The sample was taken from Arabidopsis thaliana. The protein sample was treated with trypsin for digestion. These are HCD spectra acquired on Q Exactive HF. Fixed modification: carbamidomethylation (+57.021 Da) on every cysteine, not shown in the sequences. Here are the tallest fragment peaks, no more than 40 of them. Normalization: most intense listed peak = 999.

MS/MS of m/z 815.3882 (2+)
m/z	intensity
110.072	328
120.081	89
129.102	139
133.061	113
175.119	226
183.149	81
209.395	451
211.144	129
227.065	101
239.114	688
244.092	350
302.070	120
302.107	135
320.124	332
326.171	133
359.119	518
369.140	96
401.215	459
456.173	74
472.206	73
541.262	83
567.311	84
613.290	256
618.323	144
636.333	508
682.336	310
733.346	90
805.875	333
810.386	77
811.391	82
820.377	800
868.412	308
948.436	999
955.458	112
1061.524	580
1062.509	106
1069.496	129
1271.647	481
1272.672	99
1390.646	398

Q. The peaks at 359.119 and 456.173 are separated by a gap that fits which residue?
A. The step is 97.054; proline (P) has residue mass 97.053 and matches it.

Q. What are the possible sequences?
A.
#1 DQDPLLQSDSENIR 0.99

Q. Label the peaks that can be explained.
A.
  175.119 y1
  618.323 y5
  733.346 y6
  820.377 y7
  948.436 y8
  1061.524 y9
  1271.647 y11
  636.333 y11++
  244.092 b2
  359.119 b3
  456.173 b4
  682.336 b6
  810.386 b7
  227.065 b2-NH3
  183.149 internal-PL-CO
  211.144 internal-PL
  326.171 internal-DPL